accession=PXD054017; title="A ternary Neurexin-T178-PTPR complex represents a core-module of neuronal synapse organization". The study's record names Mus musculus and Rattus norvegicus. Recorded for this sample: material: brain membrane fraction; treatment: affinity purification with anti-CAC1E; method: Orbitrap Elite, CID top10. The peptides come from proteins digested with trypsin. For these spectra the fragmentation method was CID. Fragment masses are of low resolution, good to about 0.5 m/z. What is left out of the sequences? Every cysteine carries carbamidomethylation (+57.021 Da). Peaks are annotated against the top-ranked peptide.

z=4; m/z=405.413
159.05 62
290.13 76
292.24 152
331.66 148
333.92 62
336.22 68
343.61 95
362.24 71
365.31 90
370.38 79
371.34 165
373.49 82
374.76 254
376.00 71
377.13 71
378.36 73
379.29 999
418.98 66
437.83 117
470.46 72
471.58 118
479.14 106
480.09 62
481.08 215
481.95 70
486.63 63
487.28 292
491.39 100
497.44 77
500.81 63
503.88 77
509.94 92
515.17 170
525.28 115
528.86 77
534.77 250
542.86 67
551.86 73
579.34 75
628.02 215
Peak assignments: 159.05 immonium W, 292.24 b7+++, 331.66 b5++, 365.31 y2, 371.34 b6-H2O++, 373.49 b9+++ or y5++, 437.83 b7++, 479.14 y7++, 481.08 b11+++, 525.28 b4, 628.02 b10++
Sequence: HSYHHPDQDHWC
Confidence in the match: 90%
Modified residues: only the fixed ones; Calculated mass: 1617.6168 Da; Share of listed intensity explained: 28%; Measured neutral mass: 1617.623 Da; Order not fixed by the main ion series: H1-H4, P6-D7, Q8-H10